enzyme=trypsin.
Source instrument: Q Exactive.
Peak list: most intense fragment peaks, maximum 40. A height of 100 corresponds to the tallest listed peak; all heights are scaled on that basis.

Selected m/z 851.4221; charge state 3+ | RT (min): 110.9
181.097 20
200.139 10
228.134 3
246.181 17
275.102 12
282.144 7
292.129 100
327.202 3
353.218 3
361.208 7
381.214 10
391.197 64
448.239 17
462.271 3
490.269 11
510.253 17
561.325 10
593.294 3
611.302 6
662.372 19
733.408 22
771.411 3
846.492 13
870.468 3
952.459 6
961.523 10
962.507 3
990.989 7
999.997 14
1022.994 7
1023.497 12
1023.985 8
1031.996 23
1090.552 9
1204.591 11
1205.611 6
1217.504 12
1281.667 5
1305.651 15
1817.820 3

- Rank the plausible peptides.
  YQVVPPSVETM(ox)TNEDLATLSDVK [near certain]

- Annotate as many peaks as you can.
  y2 +VK at 246.18 | y3 +D at 361.21 | y4 +S at 448.24 | y5 +L at 561.33 | y6 +T at 662.37 | y7 +A at 733.41 | y8 +L at 846.49 | y9 +D at 961.52 | y10 +E at 1090.55 | y12 +TN at 1305.65 | y19 2+ at 1032.00 | b2 +YQ at 292.13 | b3 +V at 391.20 | b4 +V at 490.27 | b8 at 870.47 | y19-CH4SO 2+ at 1000.00 | y19-H2O 2+ at 1022.99 | b2-NH3 at 275.10 | a4 at 462.27 | int(QV-CO) at 200.14 | int(QV) at 228.13 | int(PPS) at 282.14 | int(QVV) at 327.20 | int(VPPS) at 381.21 | int(PPSVE) at 510.25 | int(PPSVET) at 611.30 | y19-H2O 2+ iso1 at 1023.50

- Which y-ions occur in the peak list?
  y2, y3, y4, y5, y6, y7, y8, y9, y10, y12 and y19.

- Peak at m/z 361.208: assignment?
  The annotation at m/z 361.208 is y3, which stands for the last 3 residues (DVK), charge 1+.

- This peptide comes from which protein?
  Calcium uniporter protein (MEDL_48764, A0A8S3TRA9), residues 32 to 54.

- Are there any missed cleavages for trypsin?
  Zero.